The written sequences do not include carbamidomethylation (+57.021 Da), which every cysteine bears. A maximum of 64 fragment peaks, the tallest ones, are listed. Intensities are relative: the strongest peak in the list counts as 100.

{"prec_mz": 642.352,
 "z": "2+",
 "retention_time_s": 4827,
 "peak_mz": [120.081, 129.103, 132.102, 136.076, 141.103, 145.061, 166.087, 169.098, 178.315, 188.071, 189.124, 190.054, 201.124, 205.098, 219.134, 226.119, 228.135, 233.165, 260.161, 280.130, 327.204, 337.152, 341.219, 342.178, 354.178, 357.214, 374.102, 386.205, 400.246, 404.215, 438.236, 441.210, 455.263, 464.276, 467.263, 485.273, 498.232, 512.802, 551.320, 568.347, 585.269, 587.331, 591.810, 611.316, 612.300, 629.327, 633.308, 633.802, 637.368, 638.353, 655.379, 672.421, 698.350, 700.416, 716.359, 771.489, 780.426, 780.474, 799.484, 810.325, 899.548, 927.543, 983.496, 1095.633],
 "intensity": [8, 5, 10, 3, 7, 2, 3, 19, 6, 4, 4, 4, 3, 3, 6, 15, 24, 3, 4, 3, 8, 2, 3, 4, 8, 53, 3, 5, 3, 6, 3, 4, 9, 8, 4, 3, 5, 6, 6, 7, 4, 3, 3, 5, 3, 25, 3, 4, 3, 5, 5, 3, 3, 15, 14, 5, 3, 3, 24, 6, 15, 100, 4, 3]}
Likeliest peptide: LNVQLSPQQGSL (prob. 99%)
Modifications: none | Elemental formula: C55H94N16O19 | Bonds covered: 8 of 11 | Organism: Homo sapiens | Precursor neutral mass: 1282.689 Da | Order not shown by the fragments: L1-N2, P7-Q8, Q9-G10
Identified fragments: {"y1": 132.102, "y2": 219.134, "y4": 404.215, "y6": 629.327, "y7": 716.359, "b2": 228.135, "b3": 327.204, "b4": 455.263, "b5": 568.347, "b6": 655.379, "y2-H2O": 201.124, "y4-H2O": 386.205, "y6-H2O": 611.316, "y6-NH3": 612.300, "y7-H2O": 698.350, "b4-NH3": 438.236, "b5-NH3": 551.320, "b6-H2O": 637.368, "b6-NH3": 638.353, "internal VQL": 341.219, "internal NVQ": 342.178, "internal PQQ": 354.178, "internal SPQQ": 441.210, "internal PQQGS": 498.232}

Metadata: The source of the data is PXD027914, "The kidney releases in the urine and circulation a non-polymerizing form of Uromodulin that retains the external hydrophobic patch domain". The sample was prepared from Homo sapiens. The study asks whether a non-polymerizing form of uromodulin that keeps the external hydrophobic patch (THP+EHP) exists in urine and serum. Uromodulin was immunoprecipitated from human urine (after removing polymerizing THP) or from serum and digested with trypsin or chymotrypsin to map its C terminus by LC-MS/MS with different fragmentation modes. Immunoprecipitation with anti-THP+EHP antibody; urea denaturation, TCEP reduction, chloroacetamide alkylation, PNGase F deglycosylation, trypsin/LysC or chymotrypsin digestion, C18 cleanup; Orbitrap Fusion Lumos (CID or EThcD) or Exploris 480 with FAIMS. The sample: method: Orbitrap Fusion Lumos, chymotrypsin digest, EThcD. Peptides were generated by digestion with chymotrypsin. Precursor fragmentation: HCD.